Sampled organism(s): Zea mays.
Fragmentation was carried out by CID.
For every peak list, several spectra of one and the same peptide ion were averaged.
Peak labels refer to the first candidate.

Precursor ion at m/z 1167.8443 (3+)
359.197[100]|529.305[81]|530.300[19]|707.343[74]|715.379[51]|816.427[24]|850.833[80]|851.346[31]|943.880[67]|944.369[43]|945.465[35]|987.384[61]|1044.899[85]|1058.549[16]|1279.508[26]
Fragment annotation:
359.197 → y3
529.305 → y5
530.300 → y5 M+1
707.343 → y12++
715.379 → y6
816.427 → y7
850.833 → b14++
851.346 → b14++ M+1
943.880 → b15++
944.369 → b15++ M+1
945.465 → y8
987.384 → b16++
1044.899 → b17++
1058.549 → y9
Possible peptides:
1. NC(+57.02)EIPHEGPFC(+57.02)DLMWSDPEEIETWAVSPR | probable
PTMs: carbamidomethylation on C2 and carbamidomethylation on C11
Share of listed intensity explained: 97%
Backbone bonds with an ion: 10 of 28
Order not fixed by the main ion series: N1-M14, P18-E20, A25-V26, S27-R29